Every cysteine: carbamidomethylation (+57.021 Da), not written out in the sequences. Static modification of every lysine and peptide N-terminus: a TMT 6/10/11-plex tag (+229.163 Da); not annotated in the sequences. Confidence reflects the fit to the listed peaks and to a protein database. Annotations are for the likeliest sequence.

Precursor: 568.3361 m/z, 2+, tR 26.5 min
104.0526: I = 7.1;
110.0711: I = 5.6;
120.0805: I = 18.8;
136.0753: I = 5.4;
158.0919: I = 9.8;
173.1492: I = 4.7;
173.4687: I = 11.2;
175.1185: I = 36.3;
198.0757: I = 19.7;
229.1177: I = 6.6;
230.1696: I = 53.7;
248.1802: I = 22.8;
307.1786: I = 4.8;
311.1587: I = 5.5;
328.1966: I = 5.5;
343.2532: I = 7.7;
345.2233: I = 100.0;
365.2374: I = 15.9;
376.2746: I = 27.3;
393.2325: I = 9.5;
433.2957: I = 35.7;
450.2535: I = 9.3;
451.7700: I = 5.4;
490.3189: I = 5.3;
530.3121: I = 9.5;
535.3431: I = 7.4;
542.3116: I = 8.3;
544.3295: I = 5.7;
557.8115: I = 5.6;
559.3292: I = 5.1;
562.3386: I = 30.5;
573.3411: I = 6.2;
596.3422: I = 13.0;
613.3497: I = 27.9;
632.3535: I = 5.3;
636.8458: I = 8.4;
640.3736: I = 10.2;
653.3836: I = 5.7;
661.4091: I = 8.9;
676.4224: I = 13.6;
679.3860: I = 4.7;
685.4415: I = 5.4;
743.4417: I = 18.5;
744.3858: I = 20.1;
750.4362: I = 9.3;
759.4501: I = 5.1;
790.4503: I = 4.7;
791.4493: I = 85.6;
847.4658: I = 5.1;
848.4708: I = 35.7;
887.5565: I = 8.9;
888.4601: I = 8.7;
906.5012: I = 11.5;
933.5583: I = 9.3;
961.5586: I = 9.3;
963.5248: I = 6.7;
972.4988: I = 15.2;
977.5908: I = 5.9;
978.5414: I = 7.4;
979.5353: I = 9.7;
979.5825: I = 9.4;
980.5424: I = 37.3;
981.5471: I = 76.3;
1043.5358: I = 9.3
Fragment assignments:
| m/z | ion |
|---|---|
| 175.1185 | y1 +R |
| 345.2233 | y3 +GL |
| 573.3411 | y5 +LD |
| 743.4417 | y7 +GI |
| 393.2325 | b1 +Y |
| 450.2535 | b2 +G |
| 676.4224 | b4 +IL |
| 791.4493 | b5 +D |
| 848.4708 | b6 +G |
| 961.5586 | b7 +L |
| 158.0919 | y1-17 |
| 328.1966 | y3-17 |
| 365.2374 | a1 |
| 535.3431 | a3 |
| 933.5583 | a7 |
| 559.3292 | precursor-18(2+) |
| 136.0753 | Y immonium |
| 230.1696 | cleaved tag |
Peptide candidates:
* YGILDGLR: 99%
Error: -2.1 ppm
Share of listed intensity explained: 43%
Protein: Neutral ceramidase (CTHT_0052330, G0SDM7)
Protein positions: 50-57
Order taken from the database: none

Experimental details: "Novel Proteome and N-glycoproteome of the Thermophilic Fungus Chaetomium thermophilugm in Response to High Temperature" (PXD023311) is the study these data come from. Taxon: Thermochaetoides thermophila. Experimental condition: strain: CGMCC 3.17990; material: mycelium; medium: CCM medium; time: 3 days growth; temperature: 30, 50 and 55 °C mixed in one TMT set; fraction: 17. The digesting enzyme was trypsin. Tandem mass spectra were obtained on Q Exactive Plus by means of HCD fragmentation.